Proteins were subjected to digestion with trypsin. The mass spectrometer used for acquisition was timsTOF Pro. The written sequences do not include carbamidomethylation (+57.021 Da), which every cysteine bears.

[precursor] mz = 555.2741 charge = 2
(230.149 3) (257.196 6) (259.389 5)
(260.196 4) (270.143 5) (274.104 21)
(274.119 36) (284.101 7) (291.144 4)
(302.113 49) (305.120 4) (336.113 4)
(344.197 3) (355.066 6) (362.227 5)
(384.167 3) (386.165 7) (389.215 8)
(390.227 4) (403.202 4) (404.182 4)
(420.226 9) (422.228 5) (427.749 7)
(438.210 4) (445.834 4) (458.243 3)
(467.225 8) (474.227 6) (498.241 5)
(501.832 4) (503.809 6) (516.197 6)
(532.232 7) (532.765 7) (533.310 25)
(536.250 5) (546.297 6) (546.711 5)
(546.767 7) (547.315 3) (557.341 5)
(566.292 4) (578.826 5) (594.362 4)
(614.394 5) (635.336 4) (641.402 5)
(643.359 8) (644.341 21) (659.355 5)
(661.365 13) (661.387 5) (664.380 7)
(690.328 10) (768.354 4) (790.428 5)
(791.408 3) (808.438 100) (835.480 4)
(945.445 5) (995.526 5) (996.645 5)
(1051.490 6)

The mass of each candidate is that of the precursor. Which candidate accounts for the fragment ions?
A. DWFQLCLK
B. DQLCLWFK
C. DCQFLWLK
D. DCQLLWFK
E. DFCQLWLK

A, that is, DWFQLCLK. How many b and y ions match? 7 for A, 0 for B, 1 for C, 0 for D and 1 for E.

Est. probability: 0.99
Identified fragments: 260.196 y2, 274.119 a2, 284.101 b2-H2O, 302.113 b2, 389.215 int FQL, 403.202 y3-NH3, 420.226 y3, 533.310 y4, 644.341 y5-NH3, 661.365 y5, 690.328 b5, 791.408 y6-NH3, 808.438 y6